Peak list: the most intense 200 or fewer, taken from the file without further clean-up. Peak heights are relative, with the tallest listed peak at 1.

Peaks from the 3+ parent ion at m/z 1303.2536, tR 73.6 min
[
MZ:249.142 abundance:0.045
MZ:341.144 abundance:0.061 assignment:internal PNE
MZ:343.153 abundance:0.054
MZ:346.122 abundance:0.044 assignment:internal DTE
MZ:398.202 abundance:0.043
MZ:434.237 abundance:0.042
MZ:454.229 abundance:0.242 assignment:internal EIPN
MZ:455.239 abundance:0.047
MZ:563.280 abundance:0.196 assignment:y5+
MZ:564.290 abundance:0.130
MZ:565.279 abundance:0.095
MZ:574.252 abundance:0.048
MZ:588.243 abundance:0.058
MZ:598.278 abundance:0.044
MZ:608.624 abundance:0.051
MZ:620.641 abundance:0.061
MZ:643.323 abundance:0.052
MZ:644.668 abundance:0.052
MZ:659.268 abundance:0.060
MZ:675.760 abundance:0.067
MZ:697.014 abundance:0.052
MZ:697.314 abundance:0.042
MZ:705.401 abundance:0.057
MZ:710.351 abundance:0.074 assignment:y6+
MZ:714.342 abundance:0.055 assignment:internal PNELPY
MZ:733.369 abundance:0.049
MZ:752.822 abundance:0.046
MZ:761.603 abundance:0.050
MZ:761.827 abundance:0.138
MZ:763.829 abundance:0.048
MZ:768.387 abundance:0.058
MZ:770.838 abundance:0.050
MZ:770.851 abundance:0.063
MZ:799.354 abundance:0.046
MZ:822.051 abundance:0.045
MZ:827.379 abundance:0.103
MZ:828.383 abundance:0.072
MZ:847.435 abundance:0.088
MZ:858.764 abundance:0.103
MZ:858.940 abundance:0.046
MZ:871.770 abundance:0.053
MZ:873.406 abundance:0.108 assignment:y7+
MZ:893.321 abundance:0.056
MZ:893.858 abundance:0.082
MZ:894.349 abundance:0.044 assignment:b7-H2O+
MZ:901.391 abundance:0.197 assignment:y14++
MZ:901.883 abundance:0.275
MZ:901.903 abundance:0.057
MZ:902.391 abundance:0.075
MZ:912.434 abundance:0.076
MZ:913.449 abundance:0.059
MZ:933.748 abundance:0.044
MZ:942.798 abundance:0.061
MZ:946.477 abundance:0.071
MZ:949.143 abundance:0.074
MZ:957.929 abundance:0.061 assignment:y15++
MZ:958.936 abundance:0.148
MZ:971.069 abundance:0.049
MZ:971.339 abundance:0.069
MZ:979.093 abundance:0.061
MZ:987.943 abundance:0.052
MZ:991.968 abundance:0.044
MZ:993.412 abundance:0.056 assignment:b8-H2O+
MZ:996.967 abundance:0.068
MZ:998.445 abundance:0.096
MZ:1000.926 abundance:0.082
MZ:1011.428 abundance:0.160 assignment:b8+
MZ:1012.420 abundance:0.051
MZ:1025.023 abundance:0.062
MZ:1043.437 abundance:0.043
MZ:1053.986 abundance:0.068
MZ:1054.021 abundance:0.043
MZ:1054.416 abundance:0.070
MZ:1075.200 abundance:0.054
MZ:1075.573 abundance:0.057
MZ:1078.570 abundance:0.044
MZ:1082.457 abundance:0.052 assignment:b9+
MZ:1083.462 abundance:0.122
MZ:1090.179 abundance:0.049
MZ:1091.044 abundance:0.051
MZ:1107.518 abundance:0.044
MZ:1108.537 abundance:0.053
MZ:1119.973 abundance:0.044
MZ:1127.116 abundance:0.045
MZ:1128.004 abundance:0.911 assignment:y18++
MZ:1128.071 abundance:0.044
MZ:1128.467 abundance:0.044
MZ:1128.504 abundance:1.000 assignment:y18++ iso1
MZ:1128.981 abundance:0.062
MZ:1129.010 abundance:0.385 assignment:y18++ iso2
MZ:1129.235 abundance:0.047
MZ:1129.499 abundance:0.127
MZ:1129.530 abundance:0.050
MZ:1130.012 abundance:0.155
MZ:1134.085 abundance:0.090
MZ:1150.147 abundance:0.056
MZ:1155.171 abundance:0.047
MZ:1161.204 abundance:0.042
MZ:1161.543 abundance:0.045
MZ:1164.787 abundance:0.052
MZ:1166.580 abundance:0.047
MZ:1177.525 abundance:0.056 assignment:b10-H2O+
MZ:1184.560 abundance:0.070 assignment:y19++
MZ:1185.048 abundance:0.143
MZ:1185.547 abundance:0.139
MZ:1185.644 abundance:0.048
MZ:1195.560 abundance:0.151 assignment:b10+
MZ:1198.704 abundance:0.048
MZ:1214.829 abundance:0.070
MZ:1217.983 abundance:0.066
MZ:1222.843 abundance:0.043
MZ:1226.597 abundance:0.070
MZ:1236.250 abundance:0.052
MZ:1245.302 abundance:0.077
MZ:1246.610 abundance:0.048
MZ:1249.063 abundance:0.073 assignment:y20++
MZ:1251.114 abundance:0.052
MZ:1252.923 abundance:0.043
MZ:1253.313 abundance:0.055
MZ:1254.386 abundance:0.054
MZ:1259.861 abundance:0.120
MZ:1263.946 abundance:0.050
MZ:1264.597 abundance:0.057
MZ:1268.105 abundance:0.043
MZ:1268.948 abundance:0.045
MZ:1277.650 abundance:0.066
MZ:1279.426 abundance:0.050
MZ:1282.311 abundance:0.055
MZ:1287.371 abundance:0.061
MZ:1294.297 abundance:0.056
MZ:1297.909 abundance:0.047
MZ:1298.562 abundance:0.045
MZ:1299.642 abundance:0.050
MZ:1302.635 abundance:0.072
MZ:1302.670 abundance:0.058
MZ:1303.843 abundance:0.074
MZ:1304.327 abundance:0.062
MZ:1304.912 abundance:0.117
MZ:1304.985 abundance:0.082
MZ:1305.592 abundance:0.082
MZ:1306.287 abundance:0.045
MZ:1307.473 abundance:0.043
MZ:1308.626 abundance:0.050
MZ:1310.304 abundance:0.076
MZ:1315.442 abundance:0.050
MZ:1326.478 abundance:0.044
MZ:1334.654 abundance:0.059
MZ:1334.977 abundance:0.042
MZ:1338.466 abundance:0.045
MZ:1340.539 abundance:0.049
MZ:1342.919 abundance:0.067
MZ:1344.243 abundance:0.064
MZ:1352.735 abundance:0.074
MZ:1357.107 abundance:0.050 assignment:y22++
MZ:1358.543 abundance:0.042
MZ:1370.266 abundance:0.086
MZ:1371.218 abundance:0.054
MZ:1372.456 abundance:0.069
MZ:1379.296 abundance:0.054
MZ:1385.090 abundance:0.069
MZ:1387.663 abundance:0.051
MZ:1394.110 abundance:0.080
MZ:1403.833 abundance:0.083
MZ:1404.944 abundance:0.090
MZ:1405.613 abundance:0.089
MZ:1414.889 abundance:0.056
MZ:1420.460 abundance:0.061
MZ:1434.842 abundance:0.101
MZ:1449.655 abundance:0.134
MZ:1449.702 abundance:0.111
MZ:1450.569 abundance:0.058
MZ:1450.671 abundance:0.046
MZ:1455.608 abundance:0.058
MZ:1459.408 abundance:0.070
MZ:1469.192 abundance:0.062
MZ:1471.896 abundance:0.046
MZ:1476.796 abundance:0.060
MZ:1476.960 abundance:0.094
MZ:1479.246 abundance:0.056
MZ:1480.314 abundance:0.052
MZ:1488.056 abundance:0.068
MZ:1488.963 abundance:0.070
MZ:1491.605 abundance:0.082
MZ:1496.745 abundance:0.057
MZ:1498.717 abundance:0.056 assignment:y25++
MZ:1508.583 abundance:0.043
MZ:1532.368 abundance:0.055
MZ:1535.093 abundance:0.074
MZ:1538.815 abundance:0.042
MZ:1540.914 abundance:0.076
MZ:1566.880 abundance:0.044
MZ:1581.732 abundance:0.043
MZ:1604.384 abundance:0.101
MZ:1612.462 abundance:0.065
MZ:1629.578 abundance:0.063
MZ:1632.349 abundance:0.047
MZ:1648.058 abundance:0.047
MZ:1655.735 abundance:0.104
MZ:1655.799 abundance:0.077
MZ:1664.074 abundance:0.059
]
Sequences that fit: {"C[Carbamidomethyl]WTYETAVALDTEIPNELPYNDYFEYFGPDFK": 0.90}
Monoisotopic mass: 3906.7287 Da; Precursor mass error: +2.6 ppm; Matched intensity: 26%; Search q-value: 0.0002; Protein: Histone deacetylase 1 (HDAC1, Q13547); Protein positions: 311-342; Taxon: Homo sapiens; Precursor neutral mass: 3906.739 Da

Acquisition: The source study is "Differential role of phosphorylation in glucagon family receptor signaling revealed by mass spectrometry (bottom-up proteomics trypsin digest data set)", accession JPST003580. Sampled organism(s): Homo sapiens. Sample conditions: strain: FreeStyle 293-F; material: cells; treatment: biotinylated GCGR antagonist; dose: 1 µM; time: 10 min. For digestion, trypsin was used.